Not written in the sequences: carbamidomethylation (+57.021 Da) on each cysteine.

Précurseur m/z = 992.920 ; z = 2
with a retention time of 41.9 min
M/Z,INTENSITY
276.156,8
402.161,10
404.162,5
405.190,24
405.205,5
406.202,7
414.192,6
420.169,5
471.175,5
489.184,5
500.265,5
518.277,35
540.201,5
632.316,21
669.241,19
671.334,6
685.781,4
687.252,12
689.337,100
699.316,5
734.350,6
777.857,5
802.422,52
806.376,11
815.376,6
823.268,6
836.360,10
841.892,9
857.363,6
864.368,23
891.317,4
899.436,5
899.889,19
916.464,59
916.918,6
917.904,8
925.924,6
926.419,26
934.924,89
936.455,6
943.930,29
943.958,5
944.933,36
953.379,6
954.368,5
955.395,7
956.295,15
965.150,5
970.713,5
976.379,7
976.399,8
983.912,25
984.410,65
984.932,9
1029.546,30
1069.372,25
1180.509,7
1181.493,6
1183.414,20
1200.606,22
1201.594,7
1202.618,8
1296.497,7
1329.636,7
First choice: DAAGSSS[+79.9663]EGNLNLGNLEEK - 55%; DAAGSS[+79.9663]SEGNLNLGNLEEK - 30%; DAAGS[+79.9663]SSEGNLNLGNLEEK - 10%
Positional isomers that this scan does not fully resolve.
Observed mass: 1983.825 Da
Fragment assignments for the leading candidate:
mz,ion
276.16,y(2)
405.19,y(3)
518.28,y(4)
632.32,y(5)
689.34,y(6)
802.42,y(7)
916.46,y(8)
1029.55,y(9)
1200.61,y(11)
1329.64,y(12)
864.37,y(16)^2
899.89,y(17)^2
402.16,b(5)
489.18,b(6)
956.30,b(10)
1069.37,b(11)
1183.41,b(12)
1296.50,b(13)
500.27,y(4)-18
671.33,y(6)-18
899.44,y(8)-17
815.38,y(16)-98^2
471.18,b(6)-18
687.25,b(8)-98
943.93,parent-98^2
983.91,parent-18^2
984.41,parent-17^2
414.19,int(EGNL)

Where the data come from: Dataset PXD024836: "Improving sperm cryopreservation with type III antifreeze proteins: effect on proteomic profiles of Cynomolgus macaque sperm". Digest: trypsin. Instrument of acquisition: timsTOF Pro.